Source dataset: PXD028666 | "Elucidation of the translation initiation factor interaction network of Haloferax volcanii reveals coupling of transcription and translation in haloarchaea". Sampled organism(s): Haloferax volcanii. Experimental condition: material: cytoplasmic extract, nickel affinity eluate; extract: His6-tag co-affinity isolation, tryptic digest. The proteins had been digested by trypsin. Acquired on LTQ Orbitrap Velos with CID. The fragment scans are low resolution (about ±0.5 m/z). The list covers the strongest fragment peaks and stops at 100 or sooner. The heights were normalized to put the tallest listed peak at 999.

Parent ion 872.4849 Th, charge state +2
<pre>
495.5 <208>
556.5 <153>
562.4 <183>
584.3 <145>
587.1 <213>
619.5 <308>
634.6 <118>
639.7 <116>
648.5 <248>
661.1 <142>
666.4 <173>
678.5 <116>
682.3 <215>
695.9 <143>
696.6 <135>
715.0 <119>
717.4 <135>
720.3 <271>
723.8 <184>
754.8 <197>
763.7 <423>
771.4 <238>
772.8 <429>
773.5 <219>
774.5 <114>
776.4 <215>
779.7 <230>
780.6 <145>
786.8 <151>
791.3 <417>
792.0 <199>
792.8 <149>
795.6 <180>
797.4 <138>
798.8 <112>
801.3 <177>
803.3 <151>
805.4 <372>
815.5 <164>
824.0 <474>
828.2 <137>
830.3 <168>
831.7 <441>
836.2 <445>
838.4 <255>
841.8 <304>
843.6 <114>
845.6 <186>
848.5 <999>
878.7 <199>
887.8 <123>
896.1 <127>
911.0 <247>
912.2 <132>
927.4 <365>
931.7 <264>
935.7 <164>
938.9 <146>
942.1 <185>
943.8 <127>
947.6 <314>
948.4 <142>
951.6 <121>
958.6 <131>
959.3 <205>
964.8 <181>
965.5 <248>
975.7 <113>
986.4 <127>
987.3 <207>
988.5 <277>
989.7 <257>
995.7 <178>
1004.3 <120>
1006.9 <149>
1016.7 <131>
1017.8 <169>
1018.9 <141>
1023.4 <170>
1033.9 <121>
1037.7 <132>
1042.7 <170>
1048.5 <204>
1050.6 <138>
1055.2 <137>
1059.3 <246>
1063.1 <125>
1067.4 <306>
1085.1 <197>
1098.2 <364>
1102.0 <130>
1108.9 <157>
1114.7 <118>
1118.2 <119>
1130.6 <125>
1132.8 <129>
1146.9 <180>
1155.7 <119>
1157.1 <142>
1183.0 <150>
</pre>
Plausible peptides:
#1 SIPTTIALVGATGGAGTTR, 90%
Mods: none; Matched intensity: 16%; Bonds covered: 7 of 18; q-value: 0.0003; Residues whose order the peaks leave open: S1-I2, P3-L8, G14-R19
Annotated peaks:
562.4 y6
619.5 y7
666.4 b7-H2O
720.3 y8
772.8 y17 2+
791.3 y9
797.4 b8
848.5 y10
947.6 y11